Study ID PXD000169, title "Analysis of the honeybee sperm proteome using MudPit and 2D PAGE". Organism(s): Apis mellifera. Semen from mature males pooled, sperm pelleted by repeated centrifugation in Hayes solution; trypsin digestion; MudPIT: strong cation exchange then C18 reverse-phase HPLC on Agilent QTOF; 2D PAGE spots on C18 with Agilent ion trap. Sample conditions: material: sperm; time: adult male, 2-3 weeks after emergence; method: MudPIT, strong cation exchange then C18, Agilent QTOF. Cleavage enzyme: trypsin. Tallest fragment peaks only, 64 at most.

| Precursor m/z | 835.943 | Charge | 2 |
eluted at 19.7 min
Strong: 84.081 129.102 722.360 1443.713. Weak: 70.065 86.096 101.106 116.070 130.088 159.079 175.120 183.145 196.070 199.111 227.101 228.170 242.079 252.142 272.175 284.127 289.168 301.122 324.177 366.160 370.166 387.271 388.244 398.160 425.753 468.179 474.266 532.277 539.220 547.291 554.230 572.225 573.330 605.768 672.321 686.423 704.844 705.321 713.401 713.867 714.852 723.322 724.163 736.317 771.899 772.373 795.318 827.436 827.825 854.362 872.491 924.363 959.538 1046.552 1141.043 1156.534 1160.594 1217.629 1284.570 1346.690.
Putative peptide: KVPEGNSSWLGEVIR, 99%
Modifications: none; Chemical formula: C74H119N21O23; Monoisotopic mass: 1669.8788 Da; Bond coverage: 12 of 14; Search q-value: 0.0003; Protein match: Acetyltransferase component of pyruvate dehydrogenase complex (LOC100576646, A0A7M7MQF4); Organism: Apis mellifera; Order not fixed by the main ion series: G11-E12, V13-I14
Marked peaks:
- 175.12: y1
- 387.27: y3
- 573.33: y5
- 686.42: y6
- 872.49: y7
- 959.54: y8
- 1046.55: y9
- 1160.59: y10
- 1217.63: y11
- 1346.69: y12
- 1443.71: y13
- 722.36: y13(2+)
- 771.90: y14(2+)
- 228.17: b2
- 713.87: y13-NH3(2+)
- 101.11: a1
- 827.44: parent-NH3(2+)
- 199.11: internal PE-CO
- 227.10: internal PE
- 284.13: internal PEG
- 398.16: internal PEGN
- 572.23: internal PEGNSS
- 70.07: immonium P
- 84.08: immonium K-NH3
- 86.10: immonium L/I